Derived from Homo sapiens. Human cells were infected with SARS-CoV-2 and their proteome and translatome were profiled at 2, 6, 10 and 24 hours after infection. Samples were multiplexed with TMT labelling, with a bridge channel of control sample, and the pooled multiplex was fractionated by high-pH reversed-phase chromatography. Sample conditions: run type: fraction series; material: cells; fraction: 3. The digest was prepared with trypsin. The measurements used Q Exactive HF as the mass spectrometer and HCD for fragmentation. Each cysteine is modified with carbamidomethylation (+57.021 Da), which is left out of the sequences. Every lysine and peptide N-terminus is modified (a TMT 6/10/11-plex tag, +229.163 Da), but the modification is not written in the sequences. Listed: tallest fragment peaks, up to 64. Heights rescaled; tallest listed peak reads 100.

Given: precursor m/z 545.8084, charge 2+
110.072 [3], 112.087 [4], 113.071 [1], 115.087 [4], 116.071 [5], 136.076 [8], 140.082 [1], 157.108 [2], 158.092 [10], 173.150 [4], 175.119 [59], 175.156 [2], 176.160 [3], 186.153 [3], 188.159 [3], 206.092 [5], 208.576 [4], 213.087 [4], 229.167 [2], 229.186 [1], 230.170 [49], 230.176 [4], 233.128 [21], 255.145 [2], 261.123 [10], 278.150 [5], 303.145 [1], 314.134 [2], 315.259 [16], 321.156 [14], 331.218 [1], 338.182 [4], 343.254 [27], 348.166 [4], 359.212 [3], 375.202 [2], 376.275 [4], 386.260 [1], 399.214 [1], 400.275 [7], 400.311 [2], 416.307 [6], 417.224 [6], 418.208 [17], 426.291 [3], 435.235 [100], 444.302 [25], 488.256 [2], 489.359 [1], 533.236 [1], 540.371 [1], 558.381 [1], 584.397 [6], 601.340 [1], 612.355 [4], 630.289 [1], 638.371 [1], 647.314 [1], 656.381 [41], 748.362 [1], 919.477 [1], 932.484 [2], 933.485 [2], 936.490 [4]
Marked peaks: 112.087 Imm-R-NH3; 136.076 Imm-Y; 157.108 y1-H2O; 158.092 y1-NH3; 175.119 y1; 213.087 internal PD; 230.170 intact tag; 233.128 internal PY-CO; 261.123 internal PY; 314.134 internal TPD; 315.259 a1; 321.156 y2-NH3; 338.182 y2; 343.254 b1; 416.307 a2; 417.224 y3-H2O; 418.208 y3-NH3; 426.291 b2-H2O; 435.235 y3; 444.302 b2; 533.236 y4-NH3; 630.289 y5-NH3; 638.371 b4-H2O; 647.314 y5; 656.381 b4; 748.362 y6
Proposed peptides:
#1 LTPDPYR | firm, 98%
Chemical formula: C47[13C]4H80N11[15N]O14 | Calculated mass: 1089.6021 Da | Precursor error: +0.1 ppm | Explained intensity: 81% | Backbone bonds with an ion: 5 of 6 | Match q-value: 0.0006 | Protein match: Protein SON (SON, P18583) | Location: 958-964 | Protein's organism: Homo sapiens | Measured neutral mass: 1089.602 Da | Order taken from the database: P3-D4